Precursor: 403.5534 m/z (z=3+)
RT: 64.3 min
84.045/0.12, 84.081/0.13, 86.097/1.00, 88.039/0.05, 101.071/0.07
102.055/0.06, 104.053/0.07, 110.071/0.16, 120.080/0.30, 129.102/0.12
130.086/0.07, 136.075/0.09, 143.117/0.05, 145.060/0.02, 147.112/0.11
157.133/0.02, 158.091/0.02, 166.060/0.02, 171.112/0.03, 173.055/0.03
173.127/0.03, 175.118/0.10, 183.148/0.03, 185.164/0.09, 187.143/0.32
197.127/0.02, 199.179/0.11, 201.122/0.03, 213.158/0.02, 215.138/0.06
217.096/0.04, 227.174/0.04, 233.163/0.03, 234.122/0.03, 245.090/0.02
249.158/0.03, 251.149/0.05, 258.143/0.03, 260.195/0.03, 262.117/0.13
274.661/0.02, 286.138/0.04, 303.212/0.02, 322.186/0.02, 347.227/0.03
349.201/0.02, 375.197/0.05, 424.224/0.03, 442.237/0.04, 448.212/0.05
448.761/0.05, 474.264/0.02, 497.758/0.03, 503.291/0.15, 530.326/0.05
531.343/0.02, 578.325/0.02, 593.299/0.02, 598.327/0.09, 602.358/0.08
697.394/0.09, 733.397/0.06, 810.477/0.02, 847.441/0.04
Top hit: TLFNMVAERK
Confidence: 99%
Mods: none | Molecular formula: C53H89N15O15S | Bonds covered: 7 of 9 | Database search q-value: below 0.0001 | From protein: 5'-nucleotidase, cytosolic IB b (LOC115574610, A0A671Y2P5) | Protein positions: 89-98 | Organism: Sparus aurata | Measured neutral mass: 1207.638 Da | Residues whose order the peaks leave open: T1-L2, A7-E8
Peak annotations:
mz,ion
86.10,immonium L/I
187.14,a2
120.08,immonium F
503.29,y4
262.12,int. FN
84.08,immonium K-NH3
129.10,y1-H2O
84.05,immonium E-H2O
147.11,y1
602.36,y5
104.05,immonium M
130.09,y1-NH3
733.40,y6
102.06,immonium E
215.14,b2
143.12,int. VA-CO
847.44,y7
234.12,int. FN-CO
171.11,int. VA
424.22,y7²⁺
497.76,y8²⁺
197.13,b2-H2O
303.21,y2

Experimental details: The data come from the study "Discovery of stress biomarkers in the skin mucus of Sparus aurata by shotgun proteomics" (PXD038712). The specimen is from Sparus aurata. Recorded for this sample: material: skin mucus; treatment: hypoxia. The enzyme used for digestion was trypsin. Acquisition instrument: Q Exactive.